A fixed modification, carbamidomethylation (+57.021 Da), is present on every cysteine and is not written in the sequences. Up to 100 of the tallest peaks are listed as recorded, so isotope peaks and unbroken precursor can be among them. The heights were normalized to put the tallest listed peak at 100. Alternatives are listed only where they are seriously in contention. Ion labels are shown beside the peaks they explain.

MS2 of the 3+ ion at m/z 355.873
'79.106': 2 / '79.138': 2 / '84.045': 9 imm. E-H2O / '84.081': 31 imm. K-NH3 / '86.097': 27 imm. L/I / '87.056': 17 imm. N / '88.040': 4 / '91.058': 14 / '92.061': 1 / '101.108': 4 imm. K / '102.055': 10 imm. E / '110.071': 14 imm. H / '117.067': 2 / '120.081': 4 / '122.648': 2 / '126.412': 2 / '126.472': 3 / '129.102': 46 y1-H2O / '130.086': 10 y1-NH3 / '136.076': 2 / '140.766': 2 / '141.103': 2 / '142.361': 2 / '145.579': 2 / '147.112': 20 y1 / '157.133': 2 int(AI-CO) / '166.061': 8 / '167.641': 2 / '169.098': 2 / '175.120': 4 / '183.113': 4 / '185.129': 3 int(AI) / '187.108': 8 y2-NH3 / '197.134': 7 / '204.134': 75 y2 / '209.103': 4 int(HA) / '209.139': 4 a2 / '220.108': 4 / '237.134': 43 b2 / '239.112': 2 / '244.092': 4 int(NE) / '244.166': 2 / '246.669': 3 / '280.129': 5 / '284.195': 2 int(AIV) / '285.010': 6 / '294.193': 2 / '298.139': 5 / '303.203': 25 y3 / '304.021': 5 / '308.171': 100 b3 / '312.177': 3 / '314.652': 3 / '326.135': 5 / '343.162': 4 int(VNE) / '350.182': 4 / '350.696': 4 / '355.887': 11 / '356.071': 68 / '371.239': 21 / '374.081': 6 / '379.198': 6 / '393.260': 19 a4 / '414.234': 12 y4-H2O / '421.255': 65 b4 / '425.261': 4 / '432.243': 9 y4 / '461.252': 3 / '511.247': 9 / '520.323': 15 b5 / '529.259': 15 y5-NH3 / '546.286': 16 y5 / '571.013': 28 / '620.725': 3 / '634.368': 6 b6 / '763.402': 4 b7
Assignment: VHAIVNEVGK (99%)
Elemental formula: C47H80N14O14
Monoisotopic mass: 1064.5978 Da
Cleavages seen: 8 of 9
Source protein: MHD domain-containing protein (SMACR_05046, A0A8S8ZY24)
Position in protein: 294-303
Species: Sordaria macrospora
Order not shown by the fragments: V1-H2

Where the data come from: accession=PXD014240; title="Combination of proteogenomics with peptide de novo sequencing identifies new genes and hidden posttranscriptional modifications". Species of origin: Sordaria macrospora. Experimental condition: strain: R19027 (wild type); genotype: wild type; genome: PRJNA391581; material: mycelium; time: 7 days; medium: BMM liquid medium; method: trypsin digestion, pH 8. The proteins underwent trypsin digestion.